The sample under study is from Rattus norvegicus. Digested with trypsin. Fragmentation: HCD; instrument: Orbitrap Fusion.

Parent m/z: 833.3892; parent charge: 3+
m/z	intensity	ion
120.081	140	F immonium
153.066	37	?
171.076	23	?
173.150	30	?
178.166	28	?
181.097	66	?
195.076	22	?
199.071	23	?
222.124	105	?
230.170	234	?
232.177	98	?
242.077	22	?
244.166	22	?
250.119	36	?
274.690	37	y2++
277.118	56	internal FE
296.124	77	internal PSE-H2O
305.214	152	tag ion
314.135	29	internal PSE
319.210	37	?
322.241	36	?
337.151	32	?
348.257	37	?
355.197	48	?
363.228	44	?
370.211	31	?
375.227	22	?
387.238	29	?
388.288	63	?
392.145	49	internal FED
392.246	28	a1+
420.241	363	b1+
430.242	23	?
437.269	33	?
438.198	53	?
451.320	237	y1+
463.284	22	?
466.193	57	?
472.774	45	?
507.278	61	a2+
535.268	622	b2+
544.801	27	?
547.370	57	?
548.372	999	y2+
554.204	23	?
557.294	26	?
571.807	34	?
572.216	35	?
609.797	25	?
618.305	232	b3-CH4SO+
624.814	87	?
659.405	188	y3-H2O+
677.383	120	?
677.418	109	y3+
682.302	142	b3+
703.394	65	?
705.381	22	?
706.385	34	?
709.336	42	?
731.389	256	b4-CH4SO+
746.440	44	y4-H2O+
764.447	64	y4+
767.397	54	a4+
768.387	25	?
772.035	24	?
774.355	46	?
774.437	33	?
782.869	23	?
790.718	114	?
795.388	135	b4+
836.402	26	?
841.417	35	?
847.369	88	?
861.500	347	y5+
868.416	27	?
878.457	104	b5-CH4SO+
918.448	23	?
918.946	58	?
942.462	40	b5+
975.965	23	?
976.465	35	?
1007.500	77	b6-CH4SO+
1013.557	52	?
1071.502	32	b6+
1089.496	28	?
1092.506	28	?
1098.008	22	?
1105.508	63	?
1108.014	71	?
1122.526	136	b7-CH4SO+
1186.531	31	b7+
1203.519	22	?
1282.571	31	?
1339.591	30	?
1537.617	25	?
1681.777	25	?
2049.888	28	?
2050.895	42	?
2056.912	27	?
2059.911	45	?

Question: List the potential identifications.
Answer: [TMTpro]-DDM[Oxidation]IFEDC[Carbamidomethyl]GSM[Oxidation]PSEPK[TMTpro] - very likely, 90%